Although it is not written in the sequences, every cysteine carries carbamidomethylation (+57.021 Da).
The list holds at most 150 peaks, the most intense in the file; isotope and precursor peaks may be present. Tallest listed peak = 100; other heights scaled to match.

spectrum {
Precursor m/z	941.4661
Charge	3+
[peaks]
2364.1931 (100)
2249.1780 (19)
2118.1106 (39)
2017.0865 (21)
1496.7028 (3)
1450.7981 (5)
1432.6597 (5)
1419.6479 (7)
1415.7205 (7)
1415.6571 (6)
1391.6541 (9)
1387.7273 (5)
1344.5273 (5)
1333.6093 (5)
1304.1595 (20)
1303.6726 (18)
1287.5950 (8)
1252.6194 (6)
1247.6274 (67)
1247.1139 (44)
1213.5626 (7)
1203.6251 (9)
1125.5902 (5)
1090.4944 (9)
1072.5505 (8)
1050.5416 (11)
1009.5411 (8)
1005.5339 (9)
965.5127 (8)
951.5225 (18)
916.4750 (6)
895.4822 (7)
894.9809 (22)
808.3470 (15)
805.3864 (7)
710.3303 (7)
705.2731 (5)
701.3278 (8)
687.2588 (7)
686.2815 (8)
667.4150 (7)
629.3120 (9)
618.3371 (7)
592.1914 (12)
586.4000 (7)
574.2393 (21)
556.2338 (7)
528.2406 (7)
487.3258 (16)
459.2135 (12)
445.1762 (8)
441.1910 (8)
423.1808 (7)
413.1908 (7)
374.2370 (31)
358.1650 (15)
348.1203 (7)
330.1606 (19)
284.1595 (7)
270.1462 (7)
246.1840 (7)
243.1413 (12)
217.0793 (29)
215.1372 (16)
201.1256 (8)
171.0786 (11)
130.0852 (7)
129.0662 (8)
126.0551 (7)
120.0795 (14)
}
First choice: TDLEDMTDLTELREEMSNLVLGAVK (confidence 0.99)
PTMs: none
Mass error: +1.4 ppm
Intensity explained: 54%
Bonds covered: 12 of 24
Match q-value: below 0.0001
Measured neutral mass: 2821.376 Da
Residues the ladder does not order: T1-D2, T10-L19, G22-A23, V24-K25
Peak labels: 246.1840 y2+ | 374.2370 y4+ | 487.3258 y5+ | 586.4000 y6+ | 894.9809 y16++ | 951.5225 y17++ | 2017.0865 y18+ | 2118.1106 y19+ | 2249.1780 y20+ | 2364.1931 y21+ | 1247.1139 y22++ | 1303.6726 y23++ | 217.0793 b2+ | 330.1606 b3+ | 459.2135 b4+ | 574.2393 b5+ | 705.2731 b6+ | 130.0852 y1-NH3+ | 1050.5416 y19-H2O++ | 441.1910 b4-H2O+ | 556.2338 b5-H2O+ | 687.2588 b6-H2O+ | 129.0662 int. GA | 358.1650 int. DLE | 895.4822 y16++ 13C

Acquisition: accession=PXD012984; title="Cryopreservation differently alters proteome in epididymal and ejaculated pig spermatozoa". Organism: Sus scrofa domesticus. Conditions of this sample: material: spermatozoa. The digesting enzyme was trypsin. The instrument used was TripleTOF 5600.